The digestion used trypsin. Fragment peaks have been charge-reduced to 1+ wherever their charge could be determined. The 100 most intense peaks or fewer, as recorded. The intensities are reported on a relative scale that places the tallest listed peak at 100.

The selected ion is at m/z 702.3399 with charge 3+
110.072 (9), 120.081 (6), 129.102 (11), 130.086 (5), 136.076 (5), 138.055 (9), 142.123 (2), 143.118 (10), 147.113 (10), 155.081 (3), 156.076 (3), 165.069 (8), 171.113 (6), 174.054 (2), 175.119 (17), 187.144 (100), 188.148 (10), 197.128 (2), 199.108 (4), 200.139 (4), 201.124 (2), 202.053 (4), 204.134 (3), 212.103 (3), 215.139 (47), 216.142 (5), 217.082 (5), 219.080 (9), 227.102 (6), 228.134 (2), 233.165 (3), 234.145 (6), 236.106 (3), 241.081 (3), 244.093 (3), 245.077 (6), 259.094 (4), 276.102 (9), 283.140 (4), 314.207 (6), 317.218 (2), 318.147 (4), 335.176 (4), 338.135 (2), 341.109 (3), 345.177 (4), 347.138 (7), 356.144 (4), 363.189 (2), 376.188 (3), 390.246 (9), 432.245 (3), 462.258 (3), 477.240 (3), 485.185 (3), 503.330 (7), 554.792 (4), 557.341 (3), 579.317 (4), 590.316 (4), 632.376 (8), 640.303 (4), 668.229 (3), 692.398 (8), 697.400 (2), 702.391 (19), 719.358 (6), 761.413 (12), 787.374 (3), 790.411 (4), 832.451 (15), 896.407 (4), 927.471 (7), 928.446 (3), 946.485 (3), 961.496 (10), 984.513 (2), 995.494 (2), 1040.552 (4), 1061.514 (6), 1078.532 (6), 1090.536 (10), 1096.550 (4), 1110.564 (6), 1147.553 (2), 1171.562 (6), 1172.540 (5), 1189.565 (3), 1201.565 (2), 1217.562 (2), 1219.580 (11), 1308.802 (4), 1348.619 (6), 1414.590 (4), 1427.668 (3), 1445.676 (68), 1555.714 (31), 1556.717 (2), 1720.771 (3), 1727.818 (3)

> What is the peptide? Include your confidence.
TLVAM(ox)QPEEEEAEEISKR (confidence 99%)

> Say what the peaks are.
{"143.118": "int. VA-CO", "171.113": "int. VA", "175.119": "y(1)", "187.144": "a(2)", "188.148": "a(2) isotope", "197.128": "b(2)-H2O", "199.108": "int. PE-CO", "201.124": "int. IS", "215.139": "b(2)", "216.142": "b(2) isotope", "219.080": "int. AM(ox)", "227.102": "int. PE", "241.081": "int. EE-H2O", "259.094": "int. EE", "276.102": "int. M(ox)Q", "314.207": "b(3)", "318.147": "int. VAM(ox)", "338.135": "int. PEE-H2O", "347.138": "int. AM(ox)Q", "356.144": "int. PEE", "390.246": "y(3)", "485.185": "int. PEEE", "503.330": "y(4)", "632.376": "y(5)", "761.413": "y(6)", "787.374": "y(13) 2+", "832.451": "y(7)", "896.407": "y(15) 2+", "961.496": "y(8)", "1090.536": "y(9)", "1201.565": "y(10)-H2O", "1219.580": "y(10)", "1348.619": "y(11)", "1427.668": "y(12)-H2O", "1445.676": "y(12)", "1555.714": "y(13)-H2O", "1556.717": "y(13)-H2O isotope", "1720.771": "y(14)", "1727.818": "y(15)-CH4SO"}

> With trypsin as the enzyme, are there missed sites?
The number of missed sites is 1: after K17.

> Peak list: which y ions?
y1, y3, y4, y5, y6, y7, y8, y9, y10, y11, y12, y13, y14 and y15.